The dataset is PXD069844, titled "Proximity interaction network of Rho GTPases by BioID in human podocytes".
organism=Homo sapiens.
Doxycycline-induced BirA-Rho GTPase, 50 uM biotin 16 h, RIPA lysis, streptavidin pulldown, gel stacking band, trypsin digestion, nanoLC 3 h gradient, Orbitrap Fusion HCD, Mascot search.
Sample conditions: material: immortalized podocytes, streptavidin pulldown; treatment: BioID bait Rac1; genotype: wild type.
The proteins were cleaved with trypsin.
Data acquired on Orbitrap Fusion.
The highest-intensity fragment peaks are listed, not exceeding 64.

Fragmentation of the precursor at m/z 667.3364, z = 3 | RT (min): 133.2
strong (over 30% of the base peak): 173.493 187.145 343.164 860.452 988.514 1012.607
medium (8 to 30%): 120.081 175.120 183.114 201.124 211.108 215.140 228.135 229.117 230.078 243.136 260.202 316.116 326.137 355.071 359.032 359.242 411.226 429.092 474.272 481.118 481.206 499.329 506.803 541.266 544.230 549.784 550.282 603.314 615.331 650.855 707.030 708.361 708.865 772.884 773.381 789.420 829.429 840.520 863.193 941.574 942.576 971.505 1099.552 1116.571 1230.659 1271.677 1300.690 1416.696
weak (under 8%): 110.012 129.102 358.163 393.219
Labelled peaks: y1 +R (175.12); y3 +LA (359.24); y4 +D (474.27); y5 +E (603.31); y6 +K[Carboxymethyl] (789.42); y7 +A (860.45); y8 +Q (988.51); y9 +Q (1116.57); y10++ +L (615.33); y11 +A (1300.69); y11++ (650.86); y12++ +D (708.36); y13++ +E (772.88); y14++ +L (829.43); b2 +LN (228.14); b3 +D (343.16); y9-NH3 (1099.55); y9-H2O++ (549.78); y9-NH3++ (550.28); b2-NH3 (211.11); b3-NH3 (326.14); EDA internal (316.12); DLE internal (358.16); y13++ 13C (773.38)
Candidate peptides:
  LNDLEDALQQAK[Carboxymethyl]EDLAR, likely
Neutral mass: 1998.987 Da